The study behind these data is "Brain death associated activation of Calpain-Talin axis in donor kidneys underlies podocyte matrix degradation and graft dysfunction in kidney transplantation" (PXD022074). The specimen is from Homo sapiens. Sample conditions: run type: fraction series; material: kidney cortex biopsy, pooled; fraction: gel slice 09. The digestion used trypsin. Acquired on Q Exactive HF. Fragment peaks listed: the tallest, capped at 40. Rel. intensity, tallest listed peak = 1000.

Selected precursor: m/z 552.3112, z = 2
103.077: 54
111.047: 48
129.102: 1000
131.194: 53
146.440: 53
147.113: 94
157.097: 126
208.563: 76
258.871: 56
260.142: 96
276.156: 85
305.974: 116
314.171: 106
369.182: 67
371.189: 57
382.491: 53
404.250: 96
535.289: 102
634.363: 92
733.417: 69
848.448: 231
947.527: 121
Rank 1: GVVDVVMKEK
Assignment confidence: 0.99
Modifications: none; Elemental formula: C48H86N12O15S; Error: +2.0 ppm; Backbone bonds with an ion: 8 of 9; Protein match: Ribosome-releasing factor 2, mitochondrial (GFM2, Q969S9); Precursor neutral mass: 1102.608 Da
Fragment annotation:
* 147.113 = y1
* 276.156 = y2
* 404.250 = y3
* 535.289 = y4
* 634.363 = y5
* 733.417 = y6
* 848.448 = y7
* 947.527 = y8
* 157.097 = b2
* 371.189 = b4
* 129.102 = a2
* 260.142 = internal-MK
* 314.171 = internal-VVD